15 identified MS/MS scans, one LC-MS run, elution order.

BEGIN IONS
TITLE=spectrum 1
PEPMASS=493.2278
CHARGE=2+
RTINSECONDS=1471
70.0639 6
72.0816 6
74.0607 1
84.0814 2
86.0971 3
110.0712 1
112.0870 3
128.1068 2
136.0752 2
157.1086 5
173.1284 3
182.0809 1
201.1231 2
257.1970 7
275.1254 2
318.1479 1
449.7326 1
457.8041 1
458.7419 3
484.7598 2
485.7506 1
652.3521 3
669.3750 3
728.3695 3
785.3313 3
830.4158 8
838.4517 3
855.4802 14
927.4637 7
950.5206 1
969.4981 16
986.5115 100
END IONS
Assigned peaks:
- imm V, 72.0816
- imm T, 74.0607
- imm K-NH3, 84.0814
- imm Y, 136.0752
- a2, 173.1284
- y1, 182.0809
- b2, 201.1231
- y7, 785.3313
Proposed sequence: VTSEDSGKY
Estimated confidence: fairly confident
Formula: C41H64N10O18 | Mass error: +1.1 ppm | Bond coverage: 2 of 8 | Neutral mass: 984.441 Da

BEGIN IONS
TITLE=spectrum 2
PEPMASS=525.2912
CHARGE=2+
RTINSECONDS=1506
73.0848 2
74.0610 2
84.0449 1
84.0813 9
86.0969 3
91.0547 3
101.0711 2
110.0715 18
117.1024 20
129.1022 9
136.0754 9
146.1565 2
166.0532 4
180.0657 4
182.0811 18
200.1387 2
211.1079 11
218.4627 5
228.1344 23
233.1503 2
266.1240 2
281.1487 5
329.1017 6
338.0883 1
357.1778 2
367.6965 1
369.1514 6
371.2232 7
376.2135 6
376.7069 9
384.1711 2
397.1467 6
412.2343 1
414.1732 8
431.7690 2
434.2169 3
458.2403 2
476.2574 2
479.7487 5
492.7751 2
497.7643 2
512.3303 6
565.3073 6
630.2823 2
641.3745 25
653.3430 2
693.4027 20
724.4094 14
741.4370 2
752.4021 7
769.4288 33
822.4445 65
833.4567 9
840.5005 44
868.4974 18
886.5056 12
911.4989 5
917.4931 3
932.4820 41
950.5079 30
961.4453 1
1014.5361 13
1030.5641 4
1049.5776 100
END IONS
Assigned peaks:
- imm E-H2O, 84.0449
- imm K-NH3, 84.0813
- imm Q, 101.0711
- imm Y, 136.0754
- y1, 182.0811
- a2, 200.1387
- b2-NH3, 211.1079
- b2, 228.1344
- y2, 281.1487
- b3, 357.1778
- b7-H2O^2, 376.2135
- b7-NH3^2, 376.7069
- y5, 565.3073
- b5, 641.3745
- y6, 693.4027
- a7, 741.4370
- b7-NH3, 752.4021
- b7, 769.4288
- y7, 822.4445
- a8, 840.5005
- b8, 868.4974
- y8, 950.5079
- prec, 1049.5776
Proposed sequence: VQEKRGAVY
Estimated confidence: confident
Formula: C46H76N14O14 | Mass error: +1.2 ppm | Bond coverage: 7 of 8 | Neutral mass: 1048.568 Da

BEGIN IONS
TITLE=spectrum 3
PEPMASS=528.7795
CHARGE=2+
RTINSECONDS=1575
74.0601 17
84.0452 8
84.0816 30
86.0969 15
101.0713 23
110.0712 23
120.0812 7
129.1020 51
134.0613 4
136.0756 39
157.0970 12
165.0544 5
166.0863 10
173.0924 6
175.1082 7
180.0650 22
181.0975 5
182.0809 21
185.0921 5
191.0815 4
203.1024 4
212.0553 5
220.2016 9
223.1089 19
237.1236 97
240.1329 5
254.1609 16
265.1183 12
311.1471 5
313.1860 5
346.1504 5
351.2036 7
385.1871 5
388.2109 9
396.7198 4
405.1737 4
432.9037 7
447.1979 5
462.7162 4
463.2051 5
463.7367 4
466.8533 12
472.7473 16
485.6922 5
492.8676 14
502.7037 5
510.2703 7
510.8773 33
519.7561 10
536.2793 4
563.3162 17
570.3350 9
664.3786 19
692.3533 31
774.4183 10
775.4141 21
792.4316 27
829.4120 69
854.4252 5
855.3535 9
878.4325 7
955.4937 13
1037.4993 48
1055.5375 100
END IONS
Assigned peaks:
- a1, 74.0601
- imm Q-NH3, 84.0452
- imm K-NH3, 84.0816
- imm Q, 101.0713
- imm F, 120.0812
- imm Y, 136.0756
- y1, 166.0863
- y2, 223.1089
- a2, 237.1236
- b2, 265.1183
- y3, 351.2036
- y7-NH3^2, 388.2109
- y7^2, 396.7198
- y5, 536.2793
- y6, 664.3786
- y7-NH3, 775.4141
- y7, 792.4316
- y8, 955.4937
Proposed sequence: TYQKNAKGF
Estimated confidence: confident
Formula: C48H73N13O14 | Mass error: +4.2 ppm | Bond coverage: 7 of 8 | Neutral mass: 1055.544 Da

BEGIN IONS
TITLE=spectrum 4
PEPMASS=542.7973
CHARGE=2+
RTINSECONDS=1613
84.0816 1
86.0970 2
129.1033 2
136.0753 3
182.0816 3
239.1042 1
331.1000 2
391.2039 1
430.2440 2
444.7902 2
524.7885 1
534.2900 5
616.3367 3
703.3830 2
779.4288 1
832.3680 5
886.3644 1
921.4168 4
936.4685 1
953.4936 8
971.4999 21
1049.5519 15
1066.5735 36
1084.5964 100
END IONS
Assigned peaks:
- imm L/I, 86.0970
- y8^2, 430.2440
- prec-NH3^2, 534.2900
- y6, 616.3367
- y7, 703.3830
- b7, 779.4288
- b9-NH3, 936.4685
- b9, 953.4936
Proposed sequence: QPRSPGRSSL
Estimated confidence: fairly confident
Formula: C44H77N17O15 | Mass error: +1.4 ppm | Bond coverage: 5 of 9 | Neutral mass: 1083.580 Da

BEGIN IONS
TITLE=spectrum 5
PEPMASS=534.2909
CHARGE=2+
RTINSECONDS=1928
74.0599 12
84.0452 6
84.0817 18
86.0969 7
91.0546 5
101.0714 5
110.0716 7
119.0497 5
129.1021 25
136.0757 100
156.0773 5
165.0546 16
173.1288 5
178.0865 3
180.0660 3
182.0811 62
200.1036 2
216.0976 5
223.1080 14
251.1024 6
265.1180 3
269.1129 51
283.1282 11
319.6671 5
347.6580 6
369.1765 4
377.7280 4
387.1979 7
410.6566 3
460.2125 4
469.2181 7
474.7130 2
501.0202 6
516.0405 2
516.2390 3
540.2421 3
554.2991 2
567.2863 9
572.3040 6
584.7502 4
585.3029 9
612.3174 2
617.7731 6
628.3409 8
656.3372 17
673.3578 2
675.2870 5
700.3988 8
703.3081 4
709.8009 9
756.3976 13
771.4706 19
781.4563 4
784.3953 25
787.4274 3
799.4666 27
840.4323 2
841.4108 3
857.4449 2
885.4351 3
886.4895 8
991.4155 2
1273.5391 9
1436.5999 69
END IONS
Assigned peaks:
- imm T, 74.0599
- imm K-NH3, 84.0817
- imm Y, 136.0757
- y1, 182.0811
- y2-H2O, 251.1024
- y2, 269.1129
- b7, 700.3988
- a8, 771.4706
- b8-H2O, 781.4563
- b8, 799.4666
Proposed sequence: KVKAGDTVSY
Estimated confidence: fairly confident
Formula: C47H78N12O16 | Mass error: +1.3 ppm | Bond coverage: 3 of 9 | Neutral mass: 1066.567 Da

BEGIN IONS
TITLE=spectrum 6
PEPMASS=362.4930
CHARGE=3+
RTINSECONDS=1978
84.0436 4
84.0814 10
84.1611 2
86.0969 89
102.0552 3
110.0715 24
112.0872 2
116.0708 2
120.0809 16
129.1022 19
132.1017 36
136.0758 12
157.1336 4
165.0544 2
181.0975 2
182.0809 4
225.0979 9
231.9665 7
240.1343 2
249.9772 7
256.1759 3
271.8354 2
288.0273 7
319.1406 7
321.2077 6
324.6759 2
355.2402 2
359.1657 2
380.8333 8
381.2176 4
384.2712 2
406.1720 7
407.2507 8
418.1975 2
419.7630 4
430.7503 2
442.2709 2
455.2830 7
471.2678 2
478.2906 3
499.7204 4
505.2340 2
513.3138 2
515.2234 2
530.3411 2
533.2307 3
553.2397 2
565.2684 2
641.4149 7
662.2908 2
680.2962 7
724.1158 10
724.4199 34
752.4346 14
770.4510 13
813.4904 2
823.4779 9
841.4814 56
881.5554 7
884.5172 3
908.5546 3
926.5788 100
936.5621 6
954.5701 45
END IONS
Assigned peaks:
- imm H, 110.0715
- imm R-NH3, 112.0872
- imm F, 120.0809
- imm Y, 136.0758
- y1, 182.0809
- y2, 319.1406
- b3, 359.1657
- y3, 406.1720
- y8^2, 499.7204
- a5, 505.2340
- b5-H2O, 515.2234
- b5, 533.2307
- y4, 553.2397
- b6-H2O, 662.2908
- b6, 680.2962
Proposed sequence: SDRSSFSHY
Estimated confidence: fairly confident
Formula: C46H64N14O17 | Mass error: -0.2 ppm | Bond coverage: 6 of 8 | Neutral mass: 1084.457 Da
Probable second peptide in the scan: RVKEKEAIL, 3+, precursor 362.56. Ions: y1 132.1017, b2 256.1759, b3 384.2712, b4 513.3138, b6 770.4510, b8 954.5701

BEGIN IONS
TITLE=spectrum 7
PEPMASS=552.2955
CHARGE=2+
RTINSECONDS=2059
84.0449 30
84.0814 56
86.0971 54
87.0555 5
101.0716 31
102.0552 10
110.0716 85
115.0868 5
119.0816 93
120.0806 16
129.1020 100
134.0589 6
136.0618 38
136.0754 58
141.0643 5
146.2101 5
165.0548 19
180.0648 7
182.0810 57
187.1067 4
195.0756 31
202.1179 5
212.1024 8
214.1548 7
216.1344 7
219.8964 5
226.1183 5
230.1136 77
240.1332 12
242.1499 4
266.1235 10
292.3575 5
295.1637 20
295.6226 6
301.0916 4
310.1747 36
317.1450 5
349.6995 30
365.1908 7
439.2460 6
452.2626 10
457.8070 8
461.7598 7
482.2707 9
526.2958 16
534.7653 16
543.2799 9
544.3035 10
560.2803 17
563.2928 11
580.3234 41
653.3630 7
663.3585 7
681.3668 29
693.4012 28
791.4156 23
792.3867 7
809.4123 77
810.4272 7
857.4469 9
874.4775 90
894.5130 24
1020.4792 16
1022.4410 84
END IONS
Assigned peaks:
- imm Q-NH3, 84.0449
- imm K-NH3, 84.0814
- imm L/I, 86.0971
- imm Q, 101.0716
- imm H, 110.0716
- imm Y, 136.0754
- y1, 182.0810
- a2, 202.1179
- b2-H2O, 212.1024
- QL-CO internal, 214.1548
- SK internal, 216.1344
- b2, 230.1136
- QL internal, 242.1499
- HQ internal, 266.1235
- y2, 295.1637
- b3, 317.1450
- VHQ internal, 365.1908
- SKVH internal, 452.2626
- b8^2, 461.7598
- b5-H2O, 526.2958
- b5, 544.3035
- y4, 560.2803
- b6-H2O, 663.3585
- b6, 681.3668
- b7-H2O, 791.4156
- b7-NH3, 792.3867
- b7, 809.4123
- y7-NH3, 857.4469
- y7, 874.4775
Proposed sequence: TQSKVHQLY
Estimated confidence: confident
Formula: C49H78N14O15 | Mass error: -0.6 ppm | Bond coverage: 6 of 8 | Neutral mass: 1102.576 Da

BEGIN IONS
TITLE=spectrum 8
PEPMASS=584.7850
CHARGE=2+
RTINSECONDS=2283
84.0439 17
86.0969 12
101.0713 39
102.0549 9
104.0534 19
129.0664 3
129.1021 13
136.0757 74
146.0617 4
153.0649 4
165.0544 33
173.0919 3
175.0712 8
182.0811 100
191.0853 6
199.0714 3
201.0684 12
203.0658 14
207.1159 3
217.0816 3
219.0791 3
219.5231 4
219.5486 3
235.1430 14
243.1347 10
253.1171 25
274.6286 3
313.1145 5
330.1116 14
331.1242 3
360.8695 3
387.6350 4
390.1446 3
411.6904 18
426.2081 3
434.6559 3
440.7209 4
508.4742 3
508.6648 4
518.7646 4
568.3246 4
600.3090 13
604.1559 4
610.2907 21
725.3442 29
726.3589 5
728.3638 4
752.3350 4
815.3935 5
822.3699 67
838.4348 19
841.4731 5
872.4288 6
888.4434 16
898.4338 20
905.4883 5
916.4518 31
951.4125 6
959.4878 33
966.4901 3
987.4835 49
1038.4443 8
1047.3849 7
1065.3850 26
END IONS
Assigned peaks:
- imm Q-NH3, 84.0439
- imm L/I, 86.0969
- imm Q, 101.0713
- imm Y, 136.0757
- TA internal, 173.0919
- a2, 175.0712
- y1, 182.0811
- b2, 203.0658
- y2, 253.1171
- b3-H2O, 313.1145
- b3, 331.1242
- y9-NH3^2, 518.7646
- b5, 600.3090
- y6, 725.3442
- b6, 728.3638
- b7, 815.3935
- y7, 838.4348
- b8-H2O, 898.4338
- b8, 916.4518
- a9, 959.4878
- y8, 966.4901
- b9, 987.4835
Proposed sequence: DSQIRQSTAY
Estimated confidence: confident
Formula: C48H77N15O19 | Mass error: +2.9 ppm | Bond coverage: 8 of 9 | Neutral mass: 1167.555 Da

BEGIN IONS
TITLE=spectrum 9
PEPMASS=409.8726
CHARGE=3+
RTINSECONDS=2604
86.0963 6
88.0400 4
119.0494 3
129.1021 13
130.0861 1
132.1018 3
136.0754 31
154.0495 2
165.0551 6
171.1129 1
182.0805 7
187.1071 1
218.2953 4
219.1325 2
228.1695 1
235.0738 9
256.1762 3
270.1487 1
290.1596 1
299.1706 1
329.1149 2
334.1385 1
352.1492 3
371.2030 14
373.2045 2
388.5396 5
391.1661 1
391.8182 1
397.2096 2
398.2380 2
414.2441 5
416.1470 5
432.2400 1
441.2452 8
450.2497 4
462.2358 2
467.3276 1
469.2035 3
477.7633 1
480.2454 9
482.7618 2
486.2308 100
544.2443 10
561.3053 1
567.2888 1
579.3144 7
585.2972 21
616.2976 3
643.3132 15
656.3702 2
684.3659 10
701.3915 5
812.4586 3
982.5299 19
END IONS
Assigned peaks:
- imm D, 88.0400
- imm Y, 136.0754
- y1, 182.0805
- VK internal, 228.1695
- SM(+15.99) internal, 235.0738
- b2, 256.1762
- y2, 329.1149
- y3-CH4SO, 352.1492
- b3, 371.2030
- prec-CH4SO^3, 388.5396
- y3, 416.1470
- b8-H2O^2, 441.2452
- b8^2, 450.2497
- VKSM(+15.99) internal, 462.2358
- b4-NH3, 469.2035
- y4-CH4SO, 480.2454
- b4, 486.2308
- y4, 544.2443
- b5-H2O, 567.2888
- y5-CH4SO, 579.3144
- b5, 585.2972
- y5, 643.3132
- a6, 656.3702
- b6, 684.3659
- b7, 812.4586
- b9-CH4SO, 982.5299
Proposed sequence: RVDDVVKSM(+15.99)Y
Estimated confidence: confident
Formula: C52H86N14O18S | Mass error: -0.4 ppm | Bond coverage: 8 of 9 | Neutral mass: 1226.596 Da

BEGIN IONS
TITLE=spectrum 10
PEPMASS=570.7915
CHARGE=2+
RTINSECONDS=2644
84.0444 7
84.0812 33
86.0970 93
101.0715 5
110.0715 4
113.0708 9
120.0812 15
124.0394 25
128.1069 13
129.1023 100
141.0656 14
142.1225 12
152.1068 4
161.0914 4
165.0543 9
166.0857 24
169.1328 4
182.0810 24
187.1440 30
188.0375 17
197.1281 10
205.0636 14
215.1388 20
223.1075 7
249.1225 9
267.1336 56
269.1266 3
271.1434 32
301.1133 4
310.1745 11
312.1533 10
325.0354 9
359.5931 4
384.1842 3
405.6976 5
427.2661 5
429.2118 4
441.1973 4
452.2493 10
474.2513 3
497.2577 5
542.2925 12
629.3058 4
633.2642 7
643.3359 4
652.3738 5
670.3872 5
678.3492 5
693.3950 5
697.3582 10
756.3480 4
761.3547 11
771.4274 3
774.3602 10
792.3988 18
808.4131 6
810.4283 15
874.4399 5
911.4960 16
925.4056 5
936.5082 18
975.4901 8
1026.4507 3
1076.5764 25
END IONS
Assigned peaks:
- imm Q-NH3, 84.0444
- imm K-NH3, 84.0812
- imm L/I, 86.0970
- imm Q, 101.0715
- imm F, 120.0812
- b2-CH4SO, 141.0656
- y1, 166.0857
- b2, 205.0636
- y2-H2O, 249.1225
- y2, 267.1336
- DGQ internal, 301.1133
- y5-NH3^2, 310.1745
- b4-CH4SO, 384.1842
- GQKI internal, 427.2661
- b8-NH3^2, 429.2118
- b6, 633.2642
- y6, 693.3950
- b7-CH4SO, 697.3582
- b7, 761.3547
- y7, 808.4131
- b8, 874.4399
- b9-CH4SO, 911.4960
- y8, 936.5082
- b9, 975.4901
Proposed sequence: GM(+15.99)KDGQKITF
Estimated confidence: confident
Formula: C49H81N13O16S | Mass error: +3.5 ppm | Bond coverage: 7 of 9 | Neutral mass: 1139.568 Da

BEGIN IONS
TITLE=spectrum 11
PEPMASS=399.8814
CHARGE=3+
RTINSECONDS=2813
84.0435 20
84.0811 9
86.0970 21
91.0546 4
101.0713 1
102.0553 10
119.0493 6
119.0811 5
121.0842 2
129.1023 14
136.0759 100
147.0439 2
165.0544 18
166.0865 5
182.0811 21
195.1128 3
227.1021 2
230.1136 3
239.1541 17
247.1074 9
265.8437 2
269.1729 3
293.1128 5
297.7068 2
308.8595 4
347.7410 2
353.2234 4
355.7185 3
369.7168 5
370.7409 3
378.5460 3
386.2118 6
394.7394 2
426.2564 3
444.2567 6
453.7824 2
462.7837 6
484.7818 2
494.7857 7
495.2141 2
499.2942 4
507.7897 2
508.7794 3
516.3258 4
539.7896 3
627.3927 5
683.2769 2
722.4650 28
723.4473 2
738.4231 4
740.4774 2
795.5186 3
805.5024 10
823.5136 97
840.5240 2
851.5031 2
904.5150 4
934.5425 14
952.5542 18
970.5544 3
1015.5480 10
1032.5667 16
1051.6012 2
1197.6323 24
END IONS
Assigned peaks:
- imm E-H2O, 84.0435
- imm K-NH3, 84.0811
- imm L/I, 86.0970
- imm Q, 101.0713
- imm E, 102.0553
- imm Y, 136.0759
- y1, 182.0811
- b2, 230.1136
- y2-H2O, 293.1128
- b6^2, 370.7409
- prec-CH4SO^3, 378.5460
- b3, 386.2118
- b7^2, 444.2567
- b4, 499.2942
- b8^2, 508.7794
- y8-H2O^2, 539.7896
- b5, 627.3927
- b6-H2O, 722.4650
- b6-NH3, 723.4473
- b6, 740.4774
- b7-CH4SO, 823.5136
- y7-CH4SO, 904.5150
- b8-CH4SO, 952.5542
- prec, 1197.6323
Proposed sequence: TQRLKIM(+15.99)EY
Estimated confidence: confident
Formula: C52H88N14O16S | Mass error: +0.0 ppm | Bond coverage: 7 of 8 | Neutral mass: 1196.622 Da

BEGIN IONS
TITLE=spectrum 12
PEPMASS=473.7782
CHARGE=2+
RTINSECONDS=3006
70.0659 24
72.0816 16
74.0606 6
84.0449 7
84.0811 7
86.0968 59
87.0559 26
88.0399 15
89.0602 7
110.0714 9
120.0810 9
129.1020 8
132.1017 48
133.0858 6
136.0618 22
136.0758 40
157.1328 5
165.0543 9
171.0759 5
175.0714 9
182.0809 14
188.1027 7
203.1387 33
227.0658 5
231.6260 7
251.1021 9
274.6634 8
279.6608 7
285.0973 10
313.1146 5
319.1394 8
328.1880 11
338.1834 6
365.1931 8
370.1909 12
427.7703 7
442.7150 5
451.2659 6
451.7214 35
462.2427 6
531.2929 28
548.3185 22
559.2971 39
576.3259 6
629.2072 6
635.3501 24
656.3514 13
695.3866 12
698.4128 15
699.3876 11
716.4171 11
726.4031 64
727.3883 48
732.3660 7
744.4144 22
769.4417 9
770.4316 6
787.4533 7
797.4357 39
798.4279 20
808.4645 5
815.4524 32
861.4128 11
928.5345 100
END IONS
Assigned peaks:
- imm P, 70.0659
- imm Q-NH3, 84.0449
- imm L/I, 86.0968
- y1, 132.1017
- y2, 203.1387
- b4-NH3^2, 231.6260
- b5-H2O^2, 279.6608
- b6-H2O^2, 328.1880
- b3-NH3, 365.1931
- b4-NH3, 462.2427
- b5-NH3, 559.2971
- b5, 576.3259
- b6-NH3, 656.3514
- a7, 716.4171
- b7-H2O, 726.4031
- b7-NH3, 727.3883
- b7, 744.4144
- a8, 787.4533
- b8-H2O, 797.4357
- b8-NH3, 798.4279
- b8, 815.4524
Proposed sequence: QPRPPPAAL
Estimated confidence: fairly confident
Formula: C43H71N13O11 | Mass error: +2.4 ppm | Bond coverage: 3 of 8 | Neutral mass: 945.542 Da

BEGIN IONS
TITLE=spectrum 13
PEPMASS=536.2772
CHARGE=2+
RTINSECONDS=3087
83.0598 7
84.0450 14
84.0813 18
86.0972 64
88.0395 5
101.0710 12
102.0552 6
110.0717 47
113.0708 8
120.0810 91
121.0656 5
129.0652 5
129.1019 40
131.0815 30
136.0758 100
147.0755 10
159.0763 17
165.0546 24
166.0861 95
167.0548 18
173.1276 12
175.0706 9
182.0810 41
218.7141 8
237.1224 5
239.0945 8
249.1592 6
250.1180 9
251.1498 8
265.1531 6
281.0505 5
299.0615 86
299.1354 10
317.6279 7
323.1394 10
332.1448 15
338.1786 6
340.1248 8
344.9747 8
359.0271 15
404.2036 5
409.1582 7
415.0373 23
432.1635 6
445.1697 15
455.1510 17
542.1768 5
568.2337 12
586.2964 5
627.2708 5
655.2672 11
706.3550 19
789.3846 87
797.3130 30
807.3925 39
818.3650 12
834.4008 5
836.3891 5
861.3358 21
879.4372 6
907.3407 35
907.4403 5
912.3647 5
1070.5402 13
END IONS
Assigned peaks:
- imm Q-NH3, 84.0450
- imm K-NH3, 84.0813
- imm Q, 101.0710
- imm F, 120.0810
- imm Y, 136.0758
- y1, 166.0861
- y2, 265.1531
- b7^2, 404.2036
- b6, 706.3550
- b7-H2O, 789.3846
- b7, 807.3925
Proposed sequence: KYAQSQTVF
Estimated confidence: fairly confident
Formula: C49H74N12O15 | Mass error: +0.2 ppm | Bond coverage: 3 of 8 | Neutral mass: 1070.540 Da

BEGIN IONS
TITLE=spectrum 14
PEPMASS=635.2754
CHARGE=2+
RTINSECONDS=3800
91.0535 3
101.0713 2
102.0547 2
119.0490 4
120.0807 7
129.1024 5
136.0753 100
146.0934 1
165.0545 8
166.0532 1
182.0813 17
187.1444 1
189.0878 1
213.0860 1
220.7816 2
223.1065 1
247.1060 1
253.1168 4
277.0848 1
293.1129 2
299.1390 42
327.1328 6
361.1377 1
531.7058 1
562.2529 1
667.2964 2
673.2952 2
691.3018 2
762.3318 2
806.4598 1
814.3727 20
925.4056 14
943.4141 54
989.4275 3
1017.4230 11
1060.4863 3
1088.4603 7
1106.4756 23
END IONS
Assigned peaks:
- imm E, 102.0547
- imm F, 120.0807
- imm Y, 136.0753
- y1, 182.0813
- y2, 253.1168
- YE internal, 293.1129
- a2, 299.1390
- b2, 327.1328
- y5, 667.2964
- y6, 814.3727
- y7-H2O, 925.4056
- y7, 943.4141
- a7, 989.4275
- b7, 1017.4230
- b8, 1088.4603
- y8, 1106.4756
Proposed sequence: YYEFREEAY
Estimated confidence: confident
Formula: C60H76N12O19 | Mass error: +1.0 ppm | Bond coverage: 6 of 8 | Neutral mass: 1268.536 Da

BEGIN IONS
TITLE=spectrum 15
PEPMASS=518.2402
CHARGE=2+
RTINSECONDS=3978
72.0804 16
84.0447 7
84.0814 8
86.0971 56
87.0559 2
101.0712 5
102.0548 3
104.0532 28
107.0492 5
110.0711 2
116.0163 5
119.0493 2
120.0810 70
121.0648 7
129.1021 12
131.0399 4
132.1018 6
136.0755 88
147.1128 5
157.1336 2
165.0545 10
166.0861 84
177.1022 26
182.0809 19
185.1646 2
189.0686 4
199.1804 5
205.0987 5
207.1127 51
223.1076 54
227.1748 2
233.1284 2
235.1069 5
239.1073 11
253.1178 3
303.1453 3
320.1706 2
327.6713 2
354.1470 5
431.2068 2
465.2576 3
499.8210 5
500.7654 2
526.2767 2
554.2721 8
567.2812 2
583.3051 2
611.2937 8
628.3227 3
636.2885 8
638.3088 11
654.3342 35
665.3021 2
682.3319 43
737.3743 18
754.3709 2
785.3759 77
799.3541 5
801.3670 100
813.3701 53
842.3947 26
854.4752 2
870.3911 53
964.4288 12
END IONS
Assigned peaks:
- imm M, 104.0532
- imm F, 120.0810
- imm Y, 136.0755
- y1, 166.0861
- MG internal, 189.0686
- y2-H2O, 205.0987
- a2, 207.1127
- y2, 223.1076
- b2, 235.1069
- YR internal, 320.1706
- y3, 354.1470
- a4, 526.2767
- b4, 554.2721
- b5, 611.2937
- y6, 638.3088
- a6, 654.3342
- b6-NH3, 665.3021
- b6, 682.3319
- a7, 785.3759
- y7, 801.3670
- b7, 813.3701
- a8, 842.3947
- b8, 870.3911
- y8, 964.4288
Proposed sequence: AYYRGAMGF
Estimated confidence: confident
Formula: C48H66N12O12S | Mass error: +1.4 ppm | Bond coverage: 8 of 8 | Neutral mass: 1034.466 Da

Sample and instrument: The sample originates from Homo sapiens. Sample details: extract: MHC class I immunoprecipitated peptides. The spectra come from peptides that were not subjected to protease digestion. What were the spectra measured on? orbitrap.